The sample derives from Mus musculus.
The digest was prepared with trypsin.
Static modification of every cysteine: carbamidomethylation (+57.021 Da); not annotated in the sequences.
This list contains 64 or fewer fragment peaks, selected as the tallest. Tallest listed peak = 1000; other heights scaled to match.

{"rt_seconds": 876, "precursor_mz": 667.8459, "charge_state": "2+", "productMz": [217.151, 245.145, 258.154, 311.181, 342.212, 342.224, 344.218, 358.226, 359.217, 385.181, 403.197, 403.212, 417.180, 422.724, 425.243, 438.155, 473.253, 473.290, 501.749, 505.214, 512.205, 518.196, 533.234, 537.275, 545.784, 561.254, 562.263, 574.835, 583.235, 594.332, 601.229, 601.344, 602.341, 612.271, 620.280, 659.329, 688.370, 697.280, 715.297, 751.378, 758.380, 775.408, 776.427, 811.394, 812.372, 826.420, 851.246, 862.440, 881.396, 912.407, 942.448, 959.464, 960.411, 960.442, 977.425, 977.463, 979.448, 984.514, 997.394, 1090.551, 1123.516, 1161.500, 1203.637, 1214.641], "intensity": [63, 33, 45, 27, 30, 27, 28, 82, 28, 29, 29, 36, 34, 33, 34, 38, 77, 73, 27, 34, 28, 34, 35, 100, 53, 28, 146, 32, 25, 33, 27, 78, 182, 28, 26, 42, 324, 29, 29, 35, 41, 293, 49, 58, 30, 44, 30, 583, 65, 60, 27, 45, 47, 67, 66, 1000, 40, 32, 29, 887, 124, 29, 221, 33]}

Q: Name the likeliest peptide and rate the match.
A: MLLDSSSQNALR
Match confidence: secure, 99%

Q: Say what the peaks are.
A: y4 473.290, y5 601.344, y6 688.370, y7 775.408, y8 862.440, y9 977.463, y10 1090.551, y10++ 545.784, y11 1203.637, y3-NH3 342.212, y7-NH3 758.380, y8-H2O++ 422.724, y9-H2O 959.464, y9-NH3 960.442, parent-NH3++ 659.329

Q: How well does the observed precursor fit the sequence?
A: Calc. m/z 667.8403, error +8.4 ppm.

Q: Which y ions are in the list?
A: y4, y5, y6, y7, y8, y9, y10 and y11.

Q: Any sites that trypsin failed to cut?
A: None were missed.